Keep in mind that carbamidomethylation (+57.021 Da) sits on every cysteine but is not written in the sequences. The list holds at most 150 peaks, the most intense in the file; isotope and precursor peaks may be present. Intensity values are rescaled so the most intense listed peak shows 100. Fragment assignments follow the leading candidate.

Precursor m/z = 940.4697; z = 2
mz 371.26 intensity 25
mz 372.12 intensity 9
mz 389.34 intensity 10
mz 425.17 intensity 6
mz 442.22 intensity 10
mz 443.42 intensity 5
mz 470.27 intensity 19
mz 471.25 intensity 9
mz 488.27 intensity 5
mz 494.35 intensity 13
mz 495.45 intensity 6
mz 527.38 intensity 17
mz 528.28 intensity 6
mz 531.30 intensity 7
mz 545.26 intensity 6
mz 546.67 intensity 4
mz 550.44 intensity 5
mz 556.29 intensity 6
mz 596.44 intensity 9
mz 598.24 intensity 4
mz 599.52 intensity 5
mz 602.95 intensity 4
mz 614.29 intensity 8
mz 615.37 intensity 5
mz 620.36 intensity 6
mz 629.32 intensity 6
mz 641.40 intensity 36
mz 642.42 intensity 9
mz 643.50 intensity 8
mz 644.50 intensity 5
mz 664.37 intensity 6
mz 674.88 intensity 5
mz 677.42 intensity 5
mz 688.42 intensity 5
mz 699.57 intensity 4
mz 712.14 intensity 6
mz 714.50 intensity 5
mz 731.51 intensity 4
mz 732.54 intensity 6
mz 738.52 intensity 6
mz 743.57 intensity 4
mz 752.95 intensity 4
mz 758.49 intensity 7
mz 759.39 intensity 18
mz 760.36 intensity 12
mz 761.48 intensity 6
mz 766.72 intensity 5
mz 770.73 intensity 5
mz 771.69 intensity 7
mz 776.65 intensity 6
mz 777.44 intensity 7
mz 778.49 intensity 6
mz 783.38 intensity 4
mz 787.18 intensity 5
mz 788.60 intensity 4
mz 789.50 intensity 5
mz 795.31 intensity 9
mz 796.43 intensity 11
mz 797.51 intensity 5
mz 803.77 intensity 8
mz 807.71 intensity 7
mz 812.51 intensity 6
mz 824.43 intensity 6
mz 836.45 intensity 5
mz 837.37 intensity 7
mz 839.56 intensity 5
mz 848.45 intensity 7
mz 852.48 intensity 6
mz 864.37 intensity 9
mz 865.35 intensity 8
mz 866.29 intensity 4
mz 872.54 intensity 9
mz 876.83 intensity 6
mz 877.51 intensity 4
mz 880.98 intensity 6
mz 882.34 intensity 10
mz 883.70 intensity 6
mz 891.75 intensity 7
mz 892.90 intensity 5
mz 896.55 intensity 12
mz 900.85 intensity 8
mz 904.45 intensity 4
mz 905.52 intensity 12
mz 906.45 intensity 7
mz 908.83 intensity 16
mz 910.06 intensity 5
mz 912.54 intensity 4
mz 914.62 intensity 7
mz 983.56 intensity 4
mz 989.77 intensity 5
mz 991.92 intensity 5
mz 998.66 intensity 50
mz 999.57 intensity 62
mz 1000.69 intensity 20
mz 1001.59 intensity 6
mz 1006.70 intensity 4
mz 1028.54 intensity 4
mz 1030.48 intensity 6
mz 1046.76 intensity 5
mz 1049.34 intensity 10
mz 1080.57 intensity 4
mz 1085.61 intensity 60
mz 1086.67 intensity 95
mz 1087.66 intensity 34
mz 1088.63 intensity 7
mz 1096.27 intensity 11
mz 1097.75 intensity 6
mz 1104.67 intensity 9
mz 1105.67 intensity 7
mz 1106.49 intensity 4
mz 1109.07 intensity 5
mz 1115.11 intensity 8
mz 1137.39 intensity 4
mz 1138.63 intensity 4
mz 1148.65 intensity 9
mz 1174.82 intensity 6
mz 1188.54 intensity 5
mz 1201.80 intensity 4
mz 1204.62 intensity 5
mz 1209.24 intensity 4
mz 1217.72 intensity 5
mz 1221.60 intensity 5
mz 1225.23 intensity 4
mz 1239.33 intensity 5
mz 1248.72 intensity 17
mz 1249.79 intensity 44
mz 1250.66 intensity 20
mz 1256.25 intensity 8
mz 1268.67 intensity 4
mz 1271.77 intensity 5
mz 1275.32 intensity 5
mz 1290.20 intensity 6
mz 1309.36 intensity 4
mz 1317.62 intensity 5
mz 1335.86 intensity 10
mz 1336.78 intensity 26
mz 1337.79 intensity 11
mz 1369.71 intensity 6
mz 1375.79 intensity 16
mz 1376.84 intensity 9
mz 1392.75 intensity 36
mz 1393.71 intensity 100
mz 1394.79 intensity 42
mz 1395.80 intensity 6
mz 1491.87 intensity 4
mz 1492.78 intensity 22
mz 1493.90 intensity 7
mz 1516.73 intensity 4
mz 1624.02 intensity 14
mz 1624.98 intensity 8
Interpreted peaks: y4 = 494.35 | y5 = 641.40 | y8 = 998.66 | y9 = 1085.61 | y10 = 1248.72 | y11 = 1335.86 | y12 = 1392.75 | y13 = 1491.87 | b4 = 488.27 | b5 = 545.26 | b7 = 795.31 | b8 = 882.34 | y12-NH3 = 1375.79 | b3-H2O = 371.26 | b4-H2O = 470.27 | b5-H2O = 527.38 | b6-H2O = 614.29 | b7-H2O = 777.44 | b8-H2O = 864.37 | b11-H2O = 1221.60 | b12-NH3 = 1369.71 | b13-NH3 = 1516.73 | y5 isotope = 642.42 | y12-NH3 isotope = 1376.84
Best match: EQMVGSYSPFIFFLSK
Match confidence: very strong
Elemental formula: C90H130N18O24S; Calculated mass: 1878.9226 Da; Bonds covered: 8 of 15; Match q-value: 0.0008; Protein match: ABC transporter (TCDM_08166, V5D8T8); Protein positions: 467-482; Taxon: Trypanosoma cruzi; Stretches of unproven order: E1-M3, P9-I11, F13-K16

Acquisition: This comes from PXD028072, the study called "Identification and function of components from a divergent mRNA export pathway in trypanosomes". Species of origin: Trypanosoma cruzi Dm28c. Sample conditions: strain: Dm28c; genotype: wild type. For digestion, trypsin was used. Acquired on LTQ Orbitrap XL ETD. Low-resolution MS/MS; allow 0.5 m/z on fragment masses.